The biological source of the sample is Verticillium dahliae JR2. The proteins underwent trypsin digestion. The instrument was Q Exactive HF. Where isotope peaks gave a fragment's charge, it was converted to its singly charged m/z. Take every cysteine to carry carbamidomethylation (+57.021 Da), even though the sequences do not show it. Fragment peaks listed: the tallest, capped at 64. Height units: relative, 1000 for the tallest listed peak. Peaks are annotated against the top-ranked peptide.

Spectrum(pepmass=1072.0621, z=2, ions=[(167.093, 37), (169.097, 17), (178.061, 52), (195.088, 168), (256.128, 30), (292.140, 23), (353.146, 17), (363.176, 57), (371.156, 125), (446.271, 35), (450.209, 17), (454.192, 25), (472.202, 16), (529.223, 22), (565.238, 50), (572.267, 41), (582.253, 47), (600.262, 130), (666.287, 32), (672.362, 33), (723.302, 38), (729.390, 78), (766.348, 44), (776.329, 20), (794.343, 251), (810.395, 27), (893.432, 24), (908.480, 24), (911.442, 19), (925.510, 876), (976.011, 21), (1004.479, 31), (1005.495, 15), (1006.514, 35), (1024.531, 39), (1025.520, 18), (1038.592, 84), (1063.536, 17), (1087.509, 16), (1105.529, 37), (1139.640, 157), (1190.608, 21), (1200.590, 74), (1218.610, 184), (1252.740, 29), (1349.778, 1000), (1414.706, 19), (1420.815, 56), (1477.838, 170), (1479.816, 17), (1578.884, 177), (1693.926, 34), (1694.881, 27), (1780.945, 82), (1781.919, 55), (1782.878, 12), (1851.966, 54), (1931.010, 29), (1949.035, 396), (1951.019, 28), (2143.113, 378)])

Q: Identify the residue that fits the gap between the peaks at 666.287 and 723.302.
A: The spacing comes out at 57.015. That corresponds to glycine (G), residue mass 57.021.

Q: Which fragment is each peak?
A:
y4	446.271
y6	672.362
y7	729.390
y9	925.510
y10	1038.592
y11	1139.640
y13	1349.778
y14	1420.815
y15	1477.838
y16	1578.884
y17	1693.926
y18	1780.945
y19	1851.966
y20	1949.035
b2	195.088
b3	292.140
b4	363.176
b5	450.209
b6	565.238
b7	666.287
b8	723.302
b9	794.343
b11	1004.479
b12	1105.529
b13	1218.610
y9-NH3	908.480
y20-H2O	1931.010
b9-H2O	776.329
b12-H2O	1087.509
b13-H2O	1200.590
a2	167.093
a9	766.348
a13	1190.608
precursor-NH3++	1063.536
precursor	2143.113
internal PA	169.097
internal PAS	256.128
internal PASD	371.156
internal PASDT	472.202
internal PASDTG	529.223

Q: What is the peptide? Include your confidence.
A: GHPASDTGAPITIPVGPETLGR
Confidence in the match: 99%

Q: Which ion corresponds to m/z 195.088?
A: The ion at m/z 195.088 is b2, corresponding to the first 2 residues (GH), charge 1+.

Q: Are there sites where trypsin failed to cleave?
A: No site was missed.